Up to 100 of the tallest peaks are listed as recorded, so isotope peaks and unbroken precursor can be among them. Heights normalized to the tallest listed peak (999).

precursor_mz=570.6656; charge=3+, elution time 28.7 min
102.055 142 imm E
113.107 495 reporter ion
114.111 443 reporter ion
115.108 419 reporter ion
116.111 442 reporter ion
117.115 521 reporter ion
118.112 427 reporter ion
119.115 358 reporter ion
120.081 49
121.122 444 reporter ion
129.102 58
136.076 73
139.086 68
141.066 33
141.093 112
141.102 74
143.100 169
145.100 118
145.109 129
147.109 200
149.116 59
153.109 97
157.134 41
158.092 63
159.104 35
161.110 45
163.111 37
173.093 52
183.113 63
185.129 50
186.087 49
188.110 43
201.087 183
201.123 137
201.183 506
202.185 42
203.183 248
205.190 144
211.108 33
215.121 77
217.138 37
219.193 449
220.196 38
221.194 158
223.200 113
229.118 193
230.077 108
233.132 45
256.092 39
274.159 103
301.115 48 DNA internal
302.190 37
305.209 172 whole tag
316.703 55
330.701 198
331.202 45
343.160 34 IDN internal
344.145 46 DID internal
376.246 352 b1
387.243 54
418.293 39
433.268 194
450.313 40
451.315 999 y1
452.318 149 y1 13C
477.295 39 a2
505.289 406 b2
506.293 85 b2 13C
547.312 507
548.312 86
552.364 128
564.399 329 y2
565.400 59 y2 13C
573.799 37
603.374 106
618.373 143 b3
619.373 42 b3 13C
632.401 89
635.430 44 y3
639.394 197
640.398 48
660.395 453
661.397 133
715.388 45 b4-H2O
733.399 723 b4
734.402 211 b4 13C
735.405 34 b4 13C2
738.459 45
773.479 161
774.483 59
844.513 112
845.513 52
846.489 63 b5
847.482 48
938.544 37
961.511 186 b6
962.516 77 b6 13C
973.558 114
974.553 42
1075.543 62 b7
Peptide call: [iTRAQ8plex]-AELDIDNALK[iTRAQ8plex]
ID confidence: 0.99
Not ruled out: n/a
Chemical formula: C61[13C]14H128N18[15N]2O24
Calculated monoisotopic mass: 1708.9821 Da
Precursor error: -4.1 ppm
Explained intensity: 52%
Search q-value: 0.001
Source protein: histidinol dehydrogenase (hisD, B0JFW3)
Organism: Microcystis aeruginosa
Residues the ladder does not order: none

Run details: Origin (species): Microcystis aeruginosa. Recorded for this sample: strain: FACHB-905; material: cells; medium: BG-11 with varied phosphorus; time: 7 days; mixed conditions: phosphorus 5.4 mg/L (2 replicates), 0.054 mg/L (3 replicates), 0 mg/L (3 replicates); fraction: SCX fraction 6. Proteins were proteolysed with trypsin. Mass spectrometer: Q Exactive HF. Fragmentation method: HCD.